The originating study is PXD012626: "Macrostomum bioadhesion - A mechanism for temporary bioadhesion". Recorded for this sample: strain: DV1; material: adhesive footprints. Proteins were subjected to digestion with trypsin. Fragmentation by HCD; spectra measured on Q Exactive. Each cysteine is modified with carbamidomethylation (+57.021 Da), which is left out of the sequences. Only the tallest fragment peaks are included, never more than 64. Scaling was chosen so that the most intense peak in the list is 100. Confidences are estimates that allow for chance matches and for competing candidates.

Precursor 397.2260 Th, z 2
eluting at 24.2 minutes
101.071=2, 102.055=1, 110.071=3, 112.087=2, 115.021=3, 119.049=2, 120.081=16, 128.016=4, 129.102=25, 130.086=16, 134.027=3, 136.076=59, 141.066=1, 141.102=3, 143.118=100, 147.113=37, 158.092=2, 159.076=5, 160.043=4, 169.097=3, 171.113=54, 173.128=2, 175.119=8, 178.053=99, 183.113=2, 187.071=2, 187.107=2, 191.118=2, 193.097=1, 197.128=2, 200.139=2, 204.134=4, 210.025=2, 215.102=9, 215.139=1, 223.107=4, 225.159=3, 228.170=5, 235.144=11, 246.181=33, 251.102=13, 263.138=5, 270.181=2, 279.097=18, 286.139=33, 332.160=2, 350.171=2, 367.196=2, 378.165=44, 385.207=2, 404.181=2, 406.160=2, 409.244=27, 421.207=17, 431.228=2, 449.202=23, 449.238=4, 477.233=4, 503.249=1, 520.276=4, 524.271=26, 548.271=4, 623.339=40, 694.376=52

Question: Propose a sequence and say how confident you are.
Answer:
#1 VAVDYVK | 0.99

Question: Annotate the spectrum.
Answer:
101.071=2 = ?, 102.055=1 = ?, 110.071=3 = ?, 112.087=2 = ?, 115.021=3 = ?, 119.049=2 = ?, 120.081=16 = ?, 128.016=4 = ?, 129.102=25 = y1-H2O, 130.086=16 = y1-NH3, 134.027=3 = ?, 136.076=59 = Imm-Y, 141.066=1 = ?, 141.102=3 = ?, 143.118=100 = a2, 147.113=37 = y1, 158.092=2 = ?, 159.076=5 = ?, 160.043=4 = ?, 169.097=3 = ?, 171.113=54 = b2, 173.128=2 = ?, 175.119=8 = ?, 178.053=99 = ?, 183.113=2 = ?, 187.071=2 = ?, 187.107=2 = internal VD-CO, 191.118=2 = ?, 193.097=1 = ?, 197.128=2 = ?, 200.139=2 = ?, 204.134=4 = ?, 210.025=2 = ?, 215.102=9 = internal VD, 215.139=1 = ?, 223.107=4 = ?, 225.159=3 = ?, 228.170=5 = y2-H2O, 235.144=11 = internal YV-CO, 246.181=33 = y2, 251.102=13 = internal DY-CO, 263.138=5 = internal YV, 270.181=2 = b3, 279.097=18 = internal DY, 286.139=33 = internal AVD, 332.160=2 = ?, 350.171=2 = ?, 367.196=2 = b4-H2O, 378.165=44 = internal VDY, 385.207=2 = b4, 404.181=2 = ?, 406.160=2 = ?, 409.244=27 = y3, 421.207=17 = ?, 431.228=2 = ?, 449.202=23 = internal AVDY, 449.238=4 = ?, 477.233=4 = internal VDYV, 503.249=1 = ?, 520.276=4 = a5, 524.271=26 = y4, 548.271=4 = b5, 623.339=40 = y5, 694.376=52 = y6